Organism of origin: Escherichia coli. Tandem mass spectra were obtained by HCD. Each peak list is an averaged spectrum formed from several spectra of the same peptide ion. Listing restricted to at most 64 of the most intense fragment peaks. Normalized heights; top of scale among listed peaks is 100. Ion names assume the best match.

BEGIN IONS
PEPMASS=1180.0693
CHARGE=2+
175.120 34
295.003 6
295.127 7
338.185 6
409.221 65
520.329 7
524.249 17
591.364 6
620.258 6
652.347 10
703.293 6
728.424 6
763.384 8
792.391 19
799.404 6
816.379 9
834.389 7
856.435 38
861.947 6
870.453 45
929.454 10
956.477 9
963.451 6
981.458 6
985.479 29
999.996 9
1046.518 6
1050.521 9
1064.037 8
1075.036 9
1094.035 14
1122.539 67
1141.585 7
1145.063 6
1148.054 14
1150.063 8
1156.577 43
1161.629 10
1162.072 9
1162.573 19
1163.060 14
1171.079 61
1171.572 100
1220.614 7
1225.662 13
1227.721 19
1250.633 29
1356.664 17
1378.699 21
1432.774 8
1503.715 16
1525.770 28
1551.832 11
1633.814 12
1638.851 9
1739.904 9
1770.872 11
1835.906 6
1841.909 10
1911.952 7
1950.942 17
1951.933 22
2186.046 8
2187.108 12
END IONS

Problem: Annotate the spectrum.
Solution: [(175.120, "y1"), (338.185, "y2"), (409.221, "y3"), (524.249, "y4"), (620.258, "b7"), (652.347, "y5"), (703.293, "b8-18"), (763.384, "y12^2"), (816.379, "b9-18"), (834.389, "b9"), (856.435, "y7"), (861.947, "y14-17^2"), (870.453, "y14^2"), (956.477, "y16^2"), (963.451, "b10-18"), (981.458, "b10"), (985.479, "y8"), (999.996, "y17^2"), (1050.521, "y18^2"), (1094.035, "y19^2"), (1122.539, "y9"), (1171.079, "precursor-18^2"), (1171.572, "precursor-17^2"), (1250.633, "y10"), (1356.664, "b13-18"), (1378.699, "y11"), (1503.715, "b14"), (1525.770, "y12"), (1638.851, "y13"), (1739.904, "y14"), (1835.906, "b17"), (1911.952, "y16"), (1950.942, "b18"), (1951.933, "b18 iso1")]

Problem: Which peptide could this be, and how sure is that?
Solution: ATSTSGDTLFQKHEGFKDAYR (0.99)